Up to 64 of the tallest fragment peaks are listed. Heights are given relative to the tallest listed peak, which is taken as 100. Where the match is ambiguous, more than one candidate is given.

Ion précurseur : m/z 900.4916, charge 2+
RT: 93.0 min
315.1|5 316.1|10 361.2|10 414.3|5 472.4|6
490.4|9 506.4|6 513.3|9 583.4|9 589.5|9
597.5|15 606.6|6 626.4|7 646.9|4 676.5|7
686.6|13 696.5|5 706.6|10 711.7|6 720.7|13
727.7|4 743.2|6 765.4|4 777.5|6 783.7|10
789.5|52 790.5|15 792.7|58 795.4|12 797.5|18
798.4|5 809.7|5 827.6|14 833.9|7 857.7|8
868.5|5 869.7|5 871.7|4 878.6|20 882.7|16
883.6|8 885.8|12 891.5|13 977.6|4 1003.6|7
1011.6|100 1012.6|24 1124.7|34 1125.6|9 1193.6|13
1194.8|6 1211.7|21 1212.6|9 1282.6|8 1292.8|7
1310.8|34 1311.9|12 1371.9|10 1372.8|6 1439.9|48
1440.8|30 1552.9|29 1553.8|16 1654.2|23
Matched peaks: {"y(3)": 361.2, "y(4)": 490.4, "y(5)": 589.5, "y(6)": 676.5, "y(7)": 789.5, "y(9)": 1003.6, "y(12)": 1371.9, "y(12) 2+": 686.6, "y(13) 2+": 743.2, "y(14) 2+": 792.7, "b(3)": 316.1, "b(7)": 797.5, "b(9)": 1011.6, "b(9) 2+": 506.4, "b(10)": 1124.7, "b(11)": 1211.7, "b(11) 2+": 606.6, "b(12)": 1310.8, "b(13)": 1439.9, "b(13) 2+": 720.7, "b(14)": 1552.9, "b(15) 2+": 827.6, "y(4)-H2O": 472.4, "y(14)-H2O 2+": 783.7, "b(8)-H2O": 878.6, "b(12)-H2O": 1292.8, "a(8)": 868.5, "precursor-H2O 2+": 891.5, "y(7) isotope": 790.5, "b(7) isotope": 798.4, "b(9) isotope": 1012.6, "b(10) isotope": 1125.6, "b(11) isotope": 1212.6, "b(12) isotope": 1311.9, "y(12) isotope": 1372.8, "b(13) isotope": 1440.8, "b(14) isotope": 1553.8}
Peptide: SEVLPRDVDLSVELTK (confidence 99%)
Modifications: none | Chemical formula: C78H134N20O28 | Theoretical neutral mass: 1798.9676 Da | Precursor mass error: +0.6 ppm | Explained intensity: 76% | Bonds covered: 11 of 15 | Source protein: Inosine-5'-monophosphate dehydrogenase (guaB, P21879) | Protein positions: 23-38 | Organism: Bacillus subtilis | Residues the ladder does not order: S1-E2, P5-D7, V8-D9

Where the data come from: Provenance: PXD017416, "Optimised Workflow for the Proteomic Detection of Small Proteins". The sample derives from Bacillus subtilis subsp. subtilis str. 168. Recorded for this sample: strain: 168 trp+; material: cells; extract: Lys-C digest; method: LTQ Orbitrap Elite, CID. MS/MS fragmentation: CID. Fragment masses are of low resolution, good to about 0.5 m/z.